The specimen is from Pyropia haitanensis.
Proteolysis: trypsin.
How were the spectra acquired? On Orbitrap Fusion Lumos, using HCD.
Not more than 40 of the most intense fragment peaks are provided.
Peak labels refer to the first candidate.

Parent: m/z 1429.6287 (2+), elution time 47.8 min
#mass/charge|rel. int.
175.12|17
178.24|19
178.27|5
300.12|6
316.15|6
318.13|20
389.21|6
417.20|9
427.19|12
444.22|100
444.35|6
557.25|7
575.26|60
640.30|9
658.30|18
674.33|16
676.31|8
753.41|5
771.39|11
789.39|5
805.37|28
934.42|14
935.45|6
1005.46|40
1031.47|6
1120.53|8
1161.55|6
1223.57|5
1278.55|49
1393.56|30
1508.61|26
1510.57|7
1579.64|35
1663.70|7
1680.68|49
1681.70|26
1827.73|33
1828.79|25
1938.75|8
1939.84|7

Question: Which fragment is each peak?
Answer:
y_1 175.12
y_4 444.22
y_6 674.33
y_7 805.37
y_8 934.42
y_9 1005.46
y_12 1278.55
y_13 1393.56
y_14 1508.61
y_15 1579.64
y_16 1680.68
y_17 1827.73
b_3 318.13
b_4 417.20
b_6 575.26
b_7 676.31
b_8 789.39
y_4-NH3 427.19
y_18-NH3 1938.75
b_3-H2O 300.12
b_6-H2O 557.25
b_7-H2O 658.30
b_8-H2O 771.39
b_11-NH3 1161.55
int. TDV 316.15

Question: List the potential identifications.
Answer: TTDVTGTINQFTADDGTDAEMVMPGDR
Estimated confidence: very high, 99%
Close rivals: n/a

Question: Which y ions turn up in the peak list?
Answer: y1, y4, y6, y7, y8, y9, y12, y13, y14, y15, y16 and y17.

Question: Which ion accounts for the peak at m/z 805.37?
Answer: The peak at m/z 805.37 comes from y_7, that is, the last 7 residues (MVMPGDR), charge 1+.

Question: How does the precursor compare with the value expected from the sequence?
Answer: Theoretical m/z = 1429.6264, thus error = +1.6 ppm.

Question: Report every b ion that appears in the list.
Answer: b3, b4, b6, b7 and b8.